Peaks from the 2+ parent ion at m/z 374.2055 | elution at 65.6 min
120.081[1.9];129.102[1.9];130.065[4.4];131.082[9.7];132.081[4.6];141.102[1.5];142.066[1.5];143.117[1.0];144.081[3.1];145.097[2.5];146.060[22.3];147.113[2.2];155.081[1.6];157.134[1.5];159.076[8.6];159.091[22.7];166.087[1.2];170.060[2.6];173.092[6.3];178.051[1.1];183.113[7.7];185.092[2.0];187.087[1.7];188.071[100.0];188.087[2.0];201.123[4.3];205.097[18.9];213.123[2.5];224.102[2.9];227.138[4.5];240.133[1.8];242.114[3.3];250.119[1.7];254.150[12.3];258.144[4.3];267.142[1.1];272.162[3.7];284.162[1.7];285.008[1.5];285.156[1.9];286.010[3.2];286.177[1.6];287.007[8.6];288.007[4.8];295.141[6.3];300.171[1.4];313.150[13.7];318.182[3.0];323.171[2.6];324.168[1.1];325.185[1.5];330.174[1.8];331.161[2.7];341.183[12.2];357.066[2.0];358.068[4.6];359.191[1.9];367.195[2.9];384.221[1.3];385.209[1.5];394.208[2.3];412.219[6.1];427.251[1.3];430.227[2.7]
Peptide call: SAVTALW
Estimated confidence: 0.95
Formula: C35H54N8O10 | Error: +0.2 ppm | Share of listed intensity explained: 30% | Backbone bonds with an ion: 5 of 6 | Protein match: Hemoglobin subunit beta (HBB, P68871) | Residues: 10-16 | Organism: Homo sapiens | Observed mass: 746.396 Da | Peptide ends: one end was not made by the enzyme | Stretches of unproven order: S1-A2
Peak identities:
mz,ion
159.091,imm(W)
205.097,y1
254.150,internal AVT-H2O
341.183,b4-H2O
131.082,a2
159.076,b2
412.219,b5-H2O
258.144,b3
272.162,internal AVT
318.182,y2
430.227,b5
359.191,b4
240.133,b3-H2O
187.087,y1-H2O
286.177,internal TAL
300.171,y2-H2O

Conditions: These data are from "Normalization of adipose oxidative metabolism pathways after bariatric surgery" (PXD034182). The sample is from Homo sapiens. Sample details: material: subcutaneous abdominal adipose tissue; clinical group: morbid obesity; time: baseline (at surgery). Proteolysis was carried out with trypsin. Fragmentation: HCD; instrument: Q Exactive HF.